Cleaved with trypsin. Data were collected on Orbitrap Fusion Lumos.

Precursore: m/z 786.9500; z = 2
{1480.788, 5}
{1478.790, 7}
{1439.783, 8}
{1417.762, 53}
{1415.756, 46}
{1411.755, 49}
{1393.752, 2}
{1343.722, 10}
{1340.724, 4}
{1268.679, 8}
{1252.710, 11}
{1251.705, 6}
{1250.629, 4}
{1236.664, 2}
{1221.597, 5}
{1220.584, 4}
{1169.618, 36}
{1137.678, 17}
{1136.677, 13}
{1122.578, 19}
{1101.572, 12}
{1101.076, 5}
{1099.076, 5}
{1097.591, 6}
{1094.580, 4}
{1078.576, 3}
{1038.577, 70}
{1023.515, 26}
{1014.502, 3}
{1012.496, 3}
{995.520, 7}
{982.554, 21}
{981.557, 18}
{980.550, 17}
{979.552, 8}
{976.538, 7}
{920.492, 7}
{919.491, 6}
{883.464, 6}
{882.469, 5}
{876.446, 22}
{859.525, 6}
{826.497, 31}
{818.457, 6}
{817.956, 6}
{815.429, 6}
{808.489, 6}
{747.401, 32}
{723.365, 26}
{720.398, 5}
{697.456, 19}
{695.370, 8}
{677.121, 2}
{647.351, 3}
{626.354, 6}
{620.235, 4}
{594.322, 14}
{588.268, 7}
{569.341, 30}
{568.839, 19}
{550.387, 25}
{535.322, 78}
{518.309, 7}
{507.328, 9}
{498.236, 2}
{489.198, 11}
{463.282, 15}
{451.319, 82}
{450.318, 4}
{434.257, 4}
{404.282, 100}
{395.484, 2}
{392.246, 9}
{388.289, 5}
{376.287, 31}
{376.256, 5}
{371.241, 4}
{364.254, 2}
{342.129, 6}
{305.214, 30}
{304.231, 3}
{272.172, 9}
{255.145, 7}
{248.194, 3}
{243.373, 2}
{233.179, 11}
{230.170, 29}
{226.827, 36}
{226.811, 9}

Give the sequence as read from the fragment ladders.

Precursor at m/z 786.9500 and 2+, hence neutral mass 1571.885 Da.

y series, reading in from the C-terminus, initial value water plus a proton (19.018):
y1 451.319: +432.301 = K(+304.21)
y2 550.387: +99.068 = V
y3 697.456: +147.069 = F
y4 826.497: +129.041 = E
y6 1038.577: +212.080 = a gap that fits D + P (order open)
y7 1169.618: +131.041 = M
Subtracting the last y ion from MH+: 403.27 = V with the terminal +304.21

The b series goes from the N-terminus, and its starting value is a proton (1.007):
b1 404.282: +403.275 = V with the terminal +304.21
b2 535.322: +131.040 = M
b4 747.401: +212.079 = a gap that fits D + P (order open)
b5 876.446: +129.045 = E
b6 1023.515: +147.069 = F
b7 1122.578: +99.063 = V
From the final b ion to the full peptide (MH+, water subtracted): 432.30 = K(+304.21)

What the steps support is (+304.21)-VM{212.079}EFVK(+304.21); they leave the rest open.

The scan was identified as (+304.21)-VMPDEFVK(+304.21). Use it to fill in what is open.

PD accounts for the 212.079 gap (calc. 212.080).
Calculated mass 1571.888 Da; observed 1571.885 Da.

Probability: 0.99
Identified fragments:
305.214 cleaved tag
342.129 PDE internal
376.287 a1
404.282 b1
451.319 y1
489.198 PDEF internal
507.328 a2
535.322 b2
550.387 y2
588.268 PDEFV internal
697.456 y3
747.401 b4
808.489 y4-H2O
826.497 y4
876.446 b5
995.520 a6
1023.515 b6
1038.577 y6
1094.580 a7
1122.578 b7
1169.618 y7